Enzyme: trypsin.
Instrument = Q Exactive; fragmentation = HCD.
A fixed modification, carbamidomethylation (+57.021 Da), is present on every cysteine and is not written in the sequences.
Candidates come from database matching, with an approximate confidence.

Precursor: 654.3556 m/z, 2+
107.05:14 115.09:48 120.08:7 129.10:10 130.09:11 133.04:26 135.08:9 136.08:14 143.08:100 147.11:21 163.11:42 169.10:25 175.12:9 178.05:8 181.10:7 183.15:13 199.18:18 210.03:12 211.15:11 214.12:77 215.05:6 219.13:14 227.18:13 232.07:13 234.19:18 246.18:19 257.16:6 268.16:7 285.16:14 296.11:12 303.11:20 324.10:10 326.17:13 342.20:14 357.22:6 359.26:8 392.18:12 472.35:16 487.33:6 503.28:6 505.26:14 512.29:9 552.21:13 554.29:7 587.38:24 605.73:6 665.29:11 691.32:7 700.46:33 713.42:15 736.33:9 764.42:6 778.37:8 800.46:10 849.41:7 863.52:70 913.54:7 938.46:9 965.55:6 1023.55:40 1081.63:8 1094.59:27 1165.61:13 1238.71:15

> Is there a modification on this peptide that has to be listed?
No modification to report.

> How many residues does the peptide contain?
Peptide length = 12 residues.

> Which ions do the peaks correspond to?
y1 147.11 | y2 246.18 | y3 359.26 | y4 472.35 | y5 587.38 | y6 700.46 | y7 863.52 | y8 1023.55 | y9 1094.59 | y10 1165.61 | b2 143.08 | b3 214.12 | b4 285.16 | y1-H2O 129.10 | y1-NH3 130.09 | y8-H2O^2 503.28 | a2 115.09 | a4 257.16 | int LI-CO 199.18 | int LI 227.18 | int AC 232.07 | int CY-CO 296.11 | int AAC 303.11 | int CY 324.10 | int IDL 342.20 | int YID 392.18 | int YIDL 505.26 | int CYID 552.21 | imm C(cam) 133.04 | imm Y 136.08

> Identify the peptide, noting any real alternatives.
AAAACYIDLIVK (prob. 0.99)

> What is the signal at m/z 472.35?
You are looking at y4 at m/z 472.35, which corresponds to the last 4 residues (LIVK), charge 1+.